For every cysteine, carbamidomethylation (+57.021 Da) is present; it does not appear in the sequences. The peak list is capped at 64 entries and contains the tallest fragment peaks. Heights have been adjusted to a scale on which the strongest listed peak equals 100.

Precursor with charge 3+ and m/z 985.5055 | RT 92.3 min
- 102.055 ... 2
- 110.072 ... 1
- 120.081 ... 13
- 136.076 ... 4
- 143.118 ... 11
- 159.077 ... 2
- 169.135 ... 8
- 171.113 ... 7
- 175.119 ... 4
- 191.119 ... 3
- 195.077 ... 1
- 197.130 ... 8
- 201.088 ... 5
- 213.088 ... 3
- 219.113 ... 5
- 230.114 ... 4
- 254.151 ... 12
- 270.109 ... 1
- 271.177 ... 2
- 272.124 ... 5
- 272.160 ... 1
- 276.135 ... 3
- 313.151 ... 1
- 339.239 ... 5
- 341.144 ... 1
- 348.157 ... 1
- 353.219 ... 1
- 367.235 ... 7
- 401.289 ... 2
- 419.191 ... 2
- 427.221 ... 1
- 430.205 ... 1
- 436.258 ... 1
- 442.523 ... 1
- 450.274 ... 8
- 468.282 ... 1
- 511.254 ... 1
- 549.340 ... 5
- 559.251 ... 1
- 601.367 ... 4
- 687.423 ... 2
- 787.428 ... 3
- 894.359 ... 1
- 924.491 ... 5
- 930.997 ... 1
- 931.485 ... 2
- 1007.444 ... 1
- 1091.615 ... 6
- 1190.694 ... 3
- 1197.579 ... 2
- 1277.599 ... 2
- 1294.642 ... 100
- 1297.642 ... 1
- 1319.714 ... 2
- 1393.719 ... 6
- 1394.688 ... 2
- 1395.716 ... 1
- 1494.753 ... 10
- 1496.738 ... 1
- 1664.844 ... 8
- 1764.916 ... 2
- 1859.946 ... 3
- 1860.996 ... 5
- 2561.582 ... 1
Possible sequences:
* GLETGAFAEAFPVGLTVPGSEHGEAELIR: 80%
* GLTEGAFAEAFPVGLTVPGSEHGEAELIR: 10%
Two adjacent residues could be the other way round.
Matched peaks for the leading candidate: 175.119 y1+ | 401.289 y3+ | 601.367 y5+ | 787.428 y7+ | 924.491 y8+ | 1197.579 y11+ | 1294.642 y12+ | 1393.719 y13+ | 1494.753 y14+ | 1664.844 y16+ | 1860.996 y18+ | 930.997 y18++ | 171.113 b2+ | 1277.599 b26++ | 271.177 y2-NH3+ | 511.254 b6-H2O+ | 143.118 a2+ | 272.160 a3+ | 159.077 int(TG) | 169.135 int(PV-CO) | 191.119 int(AF-CO) | 197.130 int(PV) | 201.088 int(AE) | 219.113 int(AF) | 230.114 int(TGA) | 254.151 int(PVG) | 272.124 int(AEA) | 276.135 int(GAF) | 348.157 int(FAE) | 367.235 int(PVGL) | 419.191 int(AFAE) | 468.282 int(PVGLT) | 102.055 imm. E | 110.072 imm. H | 120.081 imm. F

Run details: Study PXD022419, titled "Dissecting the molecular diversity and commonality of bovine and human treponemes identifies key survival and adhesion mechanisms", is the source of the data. Sample details: organism: Treponema sp. T19; material: cell pellet. Peptides were produced with trypsin as the protease. What were the spectra measured on? Q Exactive.